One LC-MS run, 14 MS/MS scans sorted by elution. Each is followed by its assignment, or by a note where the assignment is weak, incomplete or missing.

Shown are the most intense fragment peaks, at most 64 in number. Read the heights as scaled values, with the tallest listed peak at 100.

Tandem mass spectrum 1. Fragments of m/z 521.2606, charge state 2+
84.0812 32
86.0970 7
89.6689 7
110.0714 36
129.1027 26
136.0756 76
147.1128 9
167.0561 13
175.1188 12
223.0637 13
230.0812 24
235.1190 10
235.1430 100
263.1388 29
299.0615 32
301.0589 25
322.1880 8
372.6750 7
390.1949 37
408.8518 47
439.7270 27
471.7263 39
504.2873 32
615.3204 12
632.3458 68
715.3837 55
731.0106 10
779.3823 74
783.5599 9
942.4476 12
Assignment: VYM[+15.9949]QSK[+114.0429]R [99%]
PTMs: oxidation on M3 and a diglycine remnant of ubiquitin on K6
Chemical formula: C43H72N14O14S
Bonds covered: 5 of 6
Peak identities:
136.0756: Imm-Y
175.1188: y1+
235.1430: a2+
263.1388: b2+
390.1949: y5++
439.7270: y6-CH4SO++
471.7263: y6++
504.2873: y3+
615.3204: y4-NH3+
632.3458: y4+
715.3837: y5-CH4SO+
779.3823: y5+
942.4476: y6+

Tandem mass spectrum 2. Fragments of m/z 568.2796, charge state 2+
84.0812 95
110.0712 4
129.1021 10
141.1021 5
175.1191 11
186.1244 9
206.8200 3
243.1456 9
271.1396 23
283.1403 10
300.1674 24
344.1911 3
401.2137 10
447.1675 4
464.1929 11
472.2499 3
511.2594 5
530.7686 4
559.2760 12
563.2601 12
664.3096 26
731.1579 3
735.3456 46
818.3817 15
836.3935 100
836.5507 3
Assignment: GK[+114.0429]TATVC[+57.0215]ER [99%]
PTMs: a diglycine remnant of ubiquitin on K2 and carbamidomethylation on C7
Chemical formula: C44H78N16O17S
Bonds covered: 6 of 8
Peak identities:
175.1191: y1+
283.1403: b2-NH3+
300.1674: b2+
344.1911: internal-K[+114.0429]T
401.2137: b3+
447.1675: y3-NH3+
464.1929: y3+
472.2499: b4+
530.7686: y8-H2O++
559.2760: parent-H2O++
563.2601: y4+
664.3096: y5+
735.3456: y6+
818.3817: y7-H2O+
836.3935: y7+

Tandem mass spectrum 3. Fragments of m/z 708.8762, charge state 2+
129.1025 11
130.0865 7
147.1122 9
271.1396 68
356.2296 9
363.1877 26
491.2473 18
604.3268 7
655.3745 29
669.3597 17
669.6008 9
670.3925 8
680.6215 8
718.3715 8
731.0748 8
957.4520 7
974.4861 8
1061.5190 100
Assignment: LK[+114.0429]SQQNLQSEK [99%]
PTMs: a diglycine remnant of ubiquitin on K2
Chemical formula: C58H101N19O22
Bonds covered: 7 of 10
Peak identities:
129.1025: y1-H2O+
130.0865: y1-NH3+
147.1122: y1+
356.2296: b2+
363.1877: y3+
491.2473: y4+
604.3268: y5+
718.3715: y6+
957.4520: y8-NH3+
974.4861: y8+
1061.5190: y9+

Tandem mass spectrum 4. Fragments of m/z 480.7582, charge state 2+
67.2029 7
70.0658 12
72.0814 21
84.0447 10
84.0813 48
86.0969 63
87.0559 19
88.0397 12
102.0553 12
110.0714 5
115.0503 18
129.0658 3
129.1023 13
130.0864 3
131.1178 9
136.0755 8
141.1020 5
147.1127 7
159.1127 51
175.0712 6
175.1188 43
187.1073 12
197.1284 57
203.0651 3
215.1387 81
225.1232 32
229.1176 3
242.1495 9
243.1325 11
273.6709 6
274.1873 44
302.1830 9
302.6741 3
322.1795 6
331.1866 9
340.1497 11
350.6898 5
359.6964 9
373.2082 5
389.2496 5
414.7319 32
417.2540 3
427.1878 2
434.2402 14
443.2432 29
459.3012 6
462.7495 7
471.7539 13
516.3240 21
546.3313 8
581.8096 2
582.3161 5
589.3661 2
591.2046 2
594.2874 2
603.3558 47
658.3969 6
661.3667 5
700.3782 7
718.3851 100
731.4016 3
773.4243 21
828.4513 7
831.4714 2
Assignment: ELDSK[+114.0429]VR [99%]
PTMs: a diglycine remnant of ubiquitin on K5
Chemical formula: C39H69N13O15
Bonds covered: 6 of 6
Peak identities:
72.0814: Imm-V
84.0447: Imm-E-H2O
86.0969: Imm-L/I
88.0397: Imm-D
102.0553: a1+
175.0712: internal-DS-CO
175.1188: y1+
203.0651: internal-DS
215.1387: a2+
225.1232: b2-H2O+
229.1176: internal-LD
243.1325: b2+
274.1873: y2+
302.1830: y4++
340.1497: b3-H2O+
350.6898: y5-H2O++
359.6964: y5++
427.1878: b4-H2O+
471.7539: parent-H2O++
516.3240: y3+
603.3558: y4+
700.3782: y5-H2O+
718.3851: y5+
831.4714: y6+

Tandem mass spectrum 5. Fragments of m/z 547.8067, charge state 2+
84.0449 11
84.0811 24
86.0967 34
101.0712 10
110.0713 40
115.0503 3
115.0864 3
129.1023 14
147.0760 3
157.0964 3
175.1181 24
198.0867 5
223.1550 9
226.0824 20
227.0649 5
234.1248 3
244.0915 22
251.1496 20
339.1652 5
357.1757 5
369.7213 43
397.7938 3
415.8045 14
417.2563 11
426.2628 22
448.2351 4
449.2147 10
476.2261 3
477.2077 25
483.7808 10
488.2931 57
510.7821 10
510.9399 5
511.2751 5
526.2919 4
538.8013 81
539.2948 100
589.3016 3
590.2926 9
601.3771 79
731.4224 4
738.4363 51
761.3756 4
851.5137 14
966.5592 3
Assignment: QDIHLAK[+114.0429]R [99%]
PTMs: a diglycine remnant of ubiquitin on K7
Chemical formula: C46H79N17O14
Bonds covered: 7 of 7
Peak identities:
84.0449: Imm-Q-NH3
86.0967: Imm-L/I
101.0712: a1+
110.0713: Imm-H
175.1181: y1+
223.1550: internal-IH-CO
226.0824: b2-H2O+
227.0649: b2-NH3+
244.0915: b2+
251.1496: internal-IH
339.1652: b3-H2O+
357.1757: b3+
369.7213: y5++
417.2563: y2+
426.2628: y6++
476.2261: b4-H2O+
477.2077: b4-NH3+
483.7808: y7++
488.2931: y3+
538.8013: parent-H2O++
539.2948: parent-NH3++
590.2926: b5-NH3+
601.3771: y4+
738.4363: y5+
851.5137: y6+

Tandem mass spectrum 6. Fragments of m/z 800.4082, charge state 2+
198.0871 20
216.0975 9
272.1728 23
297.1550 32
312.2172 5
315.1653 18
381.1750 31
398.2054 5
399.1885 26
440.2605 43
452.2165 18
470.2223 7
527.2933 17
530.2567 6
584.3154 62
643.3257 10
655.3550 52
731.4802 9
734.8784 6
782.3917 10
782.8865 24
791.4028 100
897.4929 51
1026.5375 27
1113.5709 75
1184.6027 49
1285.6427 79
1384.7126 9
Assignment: QSVTASEK[+114.0429]AGSPAPR [99%]
PTMs: a diglycine remnant of ubiquitin on K8
Chemical formula: C65H110N22O25
Bonds covered: 11 of 14
Peak identities:
198.0871: b2-H2O+
216.0975: b2+
272.1728: y2+
297.1550: b3-H2O+
315.1653: b3+
398.2054: b4-H2O+
399.1885: b4-NH3+
440.2605: y4+
470.2223: b5-NH3+
527.2933: y5+
530.2567: internal-ASEK[+114.0429]
584.3154: y6+
643.3257: y12++
655.3550: y7+
791.4028: parent-H2O++
897.4929: y8+
1026.5375: y9+
1113.5709: y10+
1184.6027: y11+
1285.6427: y12+
1384.7126: y13+

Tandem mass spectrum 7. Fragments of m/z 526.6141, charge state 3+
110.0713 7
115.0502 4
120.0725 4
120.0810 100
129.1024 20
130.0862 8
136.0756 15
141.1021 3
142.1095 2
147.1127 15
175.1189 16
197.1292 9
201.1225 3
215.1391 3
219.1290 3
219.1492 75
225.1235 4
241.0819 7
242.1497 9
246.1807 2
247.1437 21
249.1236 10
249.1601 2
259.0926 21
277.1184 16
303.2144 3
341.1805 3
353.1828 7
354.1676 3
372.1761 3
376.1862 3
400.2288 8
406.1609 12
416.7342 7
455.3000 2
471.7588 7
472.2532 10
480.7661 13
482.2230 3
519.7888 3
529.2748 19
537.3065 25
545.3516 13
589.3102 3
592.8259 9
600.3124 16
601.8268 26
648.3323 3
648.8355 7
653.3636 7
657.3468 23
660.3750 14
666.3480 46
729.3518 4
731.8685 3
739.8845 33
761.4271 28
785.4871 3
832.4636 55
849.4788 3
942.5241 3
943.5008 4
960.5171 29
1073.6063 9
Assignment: VFEELQATDK[+114.0429]KR [70%] / VFEELQATDKK[+114.0429]R [25%]
The fragments leave the site open.
Peak identities (best match):
120.0810: Imm-F
175.1189: y1+
219.1492: a2+
241.0819: internal-EE-H2O
242.1497: internal-LQ
247.1437: b2+
249.1236: internal-FE-CO
259.0926: internal-EE
277.1184: internal-FE
303.2144: y2+
354.1676: internal-EEL-H2O
372.1761: internal-EEL
376.1862: b3+
406.1609: internal-FEE
416.7342: y6++
471.7588: y7-H2O++
472.2532: y7-NH3++
480.7661: y7++
537.3065: y8++
545.3516: y3+
592.8259: y9-H2O++
601.8268: y9++
657.3468: y10-H2O++
660.3750: y4+
666.3480: y10++
729.3518: b6-NH3+
739.8845: y11++
761.4271: y5+
832.4636: y6+
943.5008: y7-NH3+
960.5171: y7+
1073.6063: y8+

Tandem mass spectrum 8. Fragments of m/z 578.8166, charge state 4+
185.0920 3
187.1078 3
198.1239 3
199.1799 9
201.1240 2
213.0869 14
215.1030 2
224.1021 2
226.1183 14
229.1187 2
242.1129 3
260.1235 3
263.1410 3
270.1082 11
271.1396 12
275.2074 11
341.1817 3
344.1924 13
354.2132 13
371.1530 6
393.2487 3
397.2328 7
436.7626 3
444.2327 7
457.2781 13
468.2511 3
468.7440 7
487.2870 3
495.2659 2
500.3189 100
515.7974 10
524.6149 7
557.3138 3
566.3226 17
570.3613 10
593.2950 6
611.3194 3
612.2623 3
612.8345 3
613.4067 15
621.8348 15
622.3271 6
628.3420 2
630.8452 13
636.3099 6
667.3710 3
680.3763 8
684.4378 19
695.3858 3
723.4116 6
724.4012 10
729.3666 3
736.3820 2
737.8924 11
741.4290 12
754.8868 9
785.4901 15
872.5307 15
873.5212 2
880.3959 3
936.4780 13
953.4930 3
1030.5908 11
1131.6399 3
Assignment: TK[+114.0429]LLNGPDVETGTSTAIPQKK [99%]
PTMs: a diglycine remnant of ubiquitin on K2
Chemical formula: C99H170N28O35
Bonds covered: 16 of 20
Peak identities:
185.0920: internal-PD-CO
187.1078: internal-DV-CO
198.1239: internal-PQ-CO
201.1240: internal-VE-CO
213.0869: internal-PD
215.1030: internal-DV
226.1183: internal-PQ
229.1187: internal-VE
242.1129: internal-TGT-H2O
260.1235: internal-TGT
270.1082: internal-GPD
275.2074: y2+
344.1924: b2+
354.2132: internal-PQK
393.2487: y7++
436.7626: y8++
457.2781: b3+
468.2511: b8-H2O++
468.7440: b8-NH3++
487.2870: y9++
500.3189: y4+
515.7974: y10++
524.6149: y15+++
557.3138: y11-H2O++
566.3226: y11++
570.3613: b4+
613.4067: y5+
621.8348: y12-H2O++
622.3271: y12-NH3++
630.8452: y12++
667.3710: b5-NH3+
680.3763: y13++
684.4378: y6+
723.4116: b6-H2O+
724.4012: b6-NH3+
737.8924: y14++
741.4290: b6+
785.4901: y7+
872.5307: y8+
936.4780: b8-NH3+
1030.5908: y10+
1131.6399: y11+

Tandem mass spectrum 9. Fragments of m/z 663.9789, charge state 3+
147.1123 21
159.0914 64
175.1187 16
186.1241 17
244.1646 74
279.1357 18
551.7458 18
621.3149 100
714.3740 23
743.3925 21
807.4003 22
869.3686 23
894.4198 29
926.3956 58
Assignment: NC[+57.0215]SHWAIGVASWGM[+15.9949]K[+114.0429]R [90%]
PTMs: carbamidomethylation on C2, oxidation on M14 and a diglycine remnant of ubiquitin on K15
Chemical formula: C85H128N28O24S2
Bonds covered: 6 of 15
Peak identities:
159.0914: Imm-W
175.1187: y1+
621.3149: y4+
743.3925: y5-CH4SO+
807.4003: y5+
869.3686: b7+
894.4198: y6+
926.3956: b8+

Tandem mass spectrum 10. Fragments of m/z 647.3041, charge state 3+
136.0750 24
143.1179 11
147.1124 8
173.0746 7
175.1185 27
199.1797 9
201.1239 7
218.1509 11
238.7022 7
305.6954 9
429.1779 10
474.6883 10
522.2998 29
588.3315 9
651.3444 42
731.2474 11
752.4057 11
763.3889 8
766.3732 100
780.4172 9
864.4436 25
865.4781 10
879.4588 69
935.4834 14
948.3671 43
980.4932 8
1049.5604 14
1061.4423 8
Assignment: C[+57.0215]K[+114.0429]AC[+57.0215]ADAGLLDESFLR [90%]
PTMs: carbamidomethylation on C1, a diglycine remnant of ubiquitin on K2 and carbamidomethylation on C4
Chemical formula: C80H130N24O28S2
Bonds covered: 7 of 15
Peak identities:
175.1185: y1+
474.6883: b8++
522.2998: y4+
651.3444: y5+
766.3732: y6+
879.4588: y7+
948.3671: b8+
1049.5604: y9+
1061.4423: b9+

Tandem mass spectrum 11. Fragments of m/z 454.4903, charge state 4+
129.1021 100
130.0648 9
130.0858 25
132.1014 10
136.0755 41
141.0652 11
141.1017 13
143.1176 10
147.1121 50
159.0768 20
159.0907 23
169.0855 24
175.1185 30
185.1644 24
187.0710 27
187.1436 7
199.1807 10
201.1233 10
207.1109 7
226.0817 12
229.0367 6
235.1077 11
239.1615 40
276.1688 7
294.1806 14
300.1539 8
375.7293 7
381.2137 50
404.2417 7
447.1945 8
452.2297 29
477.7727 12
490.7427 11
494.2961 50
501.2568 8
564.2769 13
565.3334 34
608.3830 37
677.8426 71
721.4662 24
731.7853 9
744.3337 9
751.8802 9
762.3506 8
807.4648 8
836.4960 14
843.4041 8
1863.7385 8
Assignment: ENQKFDVFK[+114.0429]AISFK [99%]
PTMs: a diglycine remnant of ubiquitin on K9
Chemical formula: C84H127N21O24
Bonds covered: 8 of 13
Peak identities:
129.1021: y1-H2O+
130.0858: y1-NH3+
147.1121: y1+
226.0817: b2-H2O+
276.1688: y2-H2O+
294.1806: y2+
381.2137: y3+
404.2417: y6++
477.7727: y7++
494.2961: y4+
565.3334: y5+
744.3337: b6-H2O+
762.3506: b6+
807.4648: y6+
843.4041: b7-H2O+

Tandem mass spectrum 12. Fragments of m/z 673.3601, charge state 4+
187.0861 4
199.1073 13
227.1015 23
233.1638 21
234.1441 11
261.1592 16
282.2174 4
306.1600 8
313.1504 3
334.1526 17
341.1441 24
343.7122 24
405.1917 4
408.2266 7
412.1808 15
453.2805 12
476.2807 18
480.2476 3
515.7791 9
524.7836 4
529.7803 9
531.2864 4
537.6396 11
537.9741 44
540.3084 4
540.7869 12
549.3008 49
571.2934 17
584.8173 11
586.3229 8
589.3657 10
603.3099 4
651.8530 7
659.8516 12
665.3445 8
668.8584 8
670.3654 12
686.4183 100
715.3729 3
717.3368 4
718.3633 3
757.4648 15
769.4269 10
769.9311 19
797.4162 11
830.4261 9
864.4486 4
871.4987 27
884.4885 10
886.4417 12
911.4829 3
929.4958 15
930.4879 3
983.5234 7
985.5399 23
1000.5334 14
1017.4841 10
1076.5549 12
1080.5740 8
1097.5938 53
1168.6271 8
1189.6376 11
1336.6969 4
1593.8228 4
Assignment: ESKKEDLVFIFWAPENAPLK[+114.0429]SK [99%]
PTMs: a diglycine remnant of ubiquitin on K20
Chemical formula: C125H192N30O36
Bonds covered: 15 of 21
Peak identities:
199.1073: internal-PE-CO
227.1015: internal-PE
233.1638: internal-FI-CO
234.1441: y2+
261.1592: internal-FI
306.1600: internal-FW-CO
334.1526: internal-FW
341.1441: internal-PEN
343.7122: y5++
405.1917: internal-FWA
408.2266: internal-FIF
412.1808: internal-APEN
453.2805: internal-PLK[+114.0429]
476.2807: y3+
529.7803: b9-H2O++
540.3084: internal-PLK[+114.0429]S
540.7869: y9-NH3++
549.3008: y9++
584.8173: y10++
586.3229: b10-H2O++
589.3657: y4+
659.8516: b11-H2O++
668.8584: b11++
686.4183: y5+
717.3368: b6+
757.4648: y6+
797.4162: b13++
830.4261: b7+
871.4987: y7+
911.4829: b8-H2O+
929.4958: b8+
983.5234: y8-NH3+
1000.5334: y8+
1076.5549: b9+
1080.5740: y9-NH3+
1097.5938: y9+
1168.6271: y10+
1189.6376: b10+
1336.6969: b11+
1593.8228: b13+

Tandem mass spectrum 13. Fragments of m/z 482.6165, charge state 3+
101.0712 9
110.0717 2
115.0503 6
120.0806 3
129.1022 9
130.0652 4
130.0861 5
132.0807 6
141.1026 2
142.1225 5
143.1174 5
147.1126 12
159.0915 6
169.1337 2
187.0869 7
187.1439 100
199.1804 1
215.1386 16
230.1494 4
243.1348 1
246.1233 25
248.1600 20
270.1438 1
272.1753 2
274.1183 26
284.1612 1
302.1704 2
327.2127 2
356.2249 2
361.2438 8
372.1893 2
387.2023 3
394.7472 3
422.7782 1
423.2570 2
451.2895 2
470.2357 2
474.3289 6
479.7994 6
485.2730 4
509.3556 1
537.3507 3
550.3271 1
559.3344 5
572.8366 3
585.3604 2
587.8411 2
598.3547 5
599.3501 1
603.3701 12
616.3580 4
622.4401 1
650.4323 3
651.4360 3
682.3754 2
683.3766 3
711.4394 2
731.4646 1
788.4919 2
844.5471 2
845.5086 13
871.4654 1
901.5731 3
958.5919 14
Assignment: TISWLK[+114.0429]ELITK [99%]
PTMs: a diglycine remnant of ubiquitin on K6
Chemical formula: C67H112N16O19
Bonds covered: 9 of 10
Peak identities:
129.1022: y1-H2O+
130.0861: y1-NH3+
147.1126: y1+
159.0915: Imm-W
187.1439: a2+
215.1386: b2+
230.1494: y2-H2O+
243.1348: internal-EL
246.1233: internal-SW-CO
248.1600: y2+
274.1183: internal-SW
284.1612: b3-H2O+
302.1704: b3+
361.2438: y3+
372.1893: internal-K[+114.0429]E
387.2023: internal-ISW
423.2570: y6++
470.2357: b4-H2O+
474.3289: y4+
479.7994: y7++
485.2730: internal-LK[+114.0429]E
572.8366: y8++
585.3604: y5-H2O+
598.3547: internal-LK[+114.0429]EL
603.3701: y5+
616.3580: y9++
845.5086: y6+
958.5919: y7+
Likely also present: GRIPLLLTSLSFK [z=3] - b3+ 327.2127, b5+ 537.3507, b6+ 650.4323, y6+ 682.3754

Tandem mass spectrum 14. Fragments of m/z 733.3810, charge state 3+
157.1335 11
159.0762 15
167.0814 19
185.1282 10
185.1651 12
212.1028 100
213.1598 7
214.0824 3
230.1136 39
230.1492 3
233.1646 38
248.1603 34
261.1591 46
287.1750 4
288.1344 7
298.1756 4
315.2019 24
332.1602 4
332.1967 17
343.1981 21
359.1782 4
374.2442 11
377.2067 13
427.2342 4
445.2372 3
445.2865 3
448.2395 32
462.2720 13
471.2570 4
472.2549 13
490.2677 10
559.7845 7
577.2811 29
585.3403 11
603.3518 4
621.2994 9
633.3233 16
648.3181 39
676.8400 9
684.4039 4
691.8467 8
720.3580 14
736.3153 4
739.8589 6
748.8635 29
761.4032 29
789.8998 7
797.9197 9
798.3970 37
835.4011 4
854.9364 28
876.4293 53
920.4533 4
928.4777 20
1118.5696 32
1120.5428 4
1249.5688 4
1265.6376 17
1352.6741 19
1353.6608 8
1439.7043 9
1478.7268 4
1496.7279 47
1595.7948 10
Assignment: GTALFLVGSSFK[+114.0429]DLAEAETK [99%]
PTMs: a diglycine remnant of ubiquitin on K12
Chemical formula: C98H156N24O33
Bonds covered: 17 of 19
Peak identities:
157.1335: internal-AL-CO
159.0762: b2+
185.1282: internal-AL
185.1651: internal-LV-CO
212.1028: b3-H2O+
213.1598: internal-LV
230.1136: b3+
230.1492: y2-H2O+
233.1646: internal-LF-CO
248.1603: y2+
261.1591: internal-LF
315.2019: a4+
332.1967: internal-ALF
343.1981: b4+
374.2442: internal-LFL
377.2067: y3+
448.2395: y4+
462.2720: a5+
471.2570: internal-K[+114.0429]DL
472.2549: b5-H2O+
490.2677: b5+
559.7845: y9++
577.2811: y5+
585.3403: b6-H2O+
603.3518: b6+
633.3233: y10++
648.3181: y6+
676.8400: y11++
684.4039: b7-H2O+
720.3580: y12++
739.8589: y13-H2O++
748.8635: y13++
761.4032: y7+
798.3970: y14++
854.9364: y15++
876.4293: y8+
928.4777: y16++
1118.5696: y9+
1265.6376: y10+
1352.6741: y11+
1439.7043: y12+
1478.7268: y13-H2O+
1496.7279: y13+
1595.7948: y14+

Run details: Material from Mus musculus was analysed. Sample details: material: macrophages; treatment: lipopolysaccharide; extract: K-ε-GG ubiquitin remnant peptide enrichment. The digesting enzyme was trypsin. MS/MS on Q Exactive, fragmentation by HCD.